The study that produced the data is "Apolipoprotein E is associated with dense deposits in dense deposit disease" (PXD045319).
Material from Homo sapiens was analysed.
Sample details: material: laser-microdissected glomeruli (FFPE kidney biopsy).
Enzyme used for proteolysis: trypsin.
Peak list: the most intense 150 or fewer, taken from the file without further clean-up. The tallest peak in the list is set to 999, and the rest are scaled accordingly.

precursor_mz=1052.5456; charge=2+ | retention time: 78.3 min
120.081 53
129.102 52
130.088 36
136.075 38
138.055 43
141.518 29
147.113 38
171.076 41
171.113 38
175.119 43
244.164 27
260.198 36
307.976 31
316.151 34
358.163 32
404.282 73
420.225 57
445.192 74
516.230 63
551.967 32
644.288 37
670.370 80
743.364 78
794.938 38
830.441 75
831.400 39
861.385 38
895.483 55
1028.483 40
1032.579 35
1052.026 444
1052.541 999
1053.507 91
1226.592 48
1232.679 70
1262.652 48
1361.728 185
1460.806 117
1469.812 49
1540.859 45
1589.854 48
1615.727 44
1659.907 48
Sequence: SDLEAQVESLKEELLC(cam)LK, 0.50 or SDLEAQVESLKEELIC(cam)LK, 0.50
Measured neutral mass: 2103.077 Da
Assigned peaks for the leading candidate: y1-H2O (129.102), y1-NH3 (130.088), y1 (147.113), y2 (260.198), b3 (316.151), internal DLE (358.163), y3 (420.225), b4 (445.192), b5 (516.230), b6 (644.288), b7 (743.364), y13++ (794.938), y14++ (830.441), y8 (1032.579), y10 (1232.679), y11 (1361.728), y12 (1460.806), y14 (1659.907)